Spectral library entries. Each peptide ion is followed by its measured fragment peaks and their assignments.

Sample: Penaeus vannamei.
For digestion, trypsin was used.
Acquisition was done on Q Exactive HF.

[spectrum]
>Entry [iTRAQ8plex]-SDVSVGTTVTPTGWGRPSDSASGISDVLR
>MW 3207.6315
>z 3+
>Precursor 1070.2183
M/Z intensity assignment
433.2646 1000
507.2638 838 b2
387.2702 663 y3
1004.5339 474 y10
175.1186 448 y1
1707.8690 418
147.1095 319
203.1831 300
1452.7163 277 b27-NH3(2+)
141.0929 275
606.3322 241 b3
1302.6581 215 y26(2+) 13C
1351.6868 201 y27(2+)
693.3648 197 b4
1209.1091 193 y24(2+)
392.2375 185 b1
221.1935 180
604.3552 161
305.2054 152
1103.5521 149 b19(2+) 13C
205.1897 128
979.9896 123 y19(2+) 13C
374.2263 115
717.4415 115
405.2709 114
1302.1599 110 y26(2+)
149.1162 108
139.0863 107
792.4328 103 b5
675.3557 102 b4-H2O
1531.7607 101
1410.1892 95
979.4873 92 y19(2+)
159.1035 91
1497.7223 88
1412.1702 88
1835.9358 85
1064.2279 82 precursor-H2O(3+)
1103.0536 81 b19(2+)
1055.5396 79
223.2003 74
1412.6541 68
1411.7413 67
774.4245 62 b5-H2O
1258.6454 62 y25(2+)
432.2637 60
489.2516 59 b2-H2O
1409.2191 59 y28(2+)
1251.6703 59 b10
849.4545 59 b6
288.2017 58 y2
1410.6471 58
1499.7283 55 y15-NH3
1062.0610 54
271.1758 51 y2-NH3
531.3232 50
158.0920 49 y1-NH3
1033.5391 49 b8-H2O
643.3998 49
1339.6570 49
1051.5542 48 b8
1030.0114 48 y20(2+)
1056.5234 47
1181.5879 46
747.3954 46
1818.8907 46
1130.0748 46 y22(2+)
1523.2545 45
854.9357 45
953.4941 45 b16(2+)
201.1794 43
1819.9165 43
157.0964 42 internal VG
1150.6168 42 b9
1280.6509 42
846.4526 42 y8
578.3351 41 a3
376.2429 41
1252.6571 41
253.0778 41
110.0711 41
322.2322 41
1180.5978 40 y23(2+)
219.1911 40
1443.7068 39
112.0866 39 imm R-NH3
950.4995 39 b7
1132.5981 39 b9-H2O
759.4200 39
860.4774 39
854.4393 38
1305.6379 38
1122.6060 38
1522.7726 38
1342.6696 37 y27-H2O(2+)
764.4385 37 a5
1061.5461 37
345.1374 37
932.4856 37 b7-H2O
954.4673 37
Chance of being right: 0.99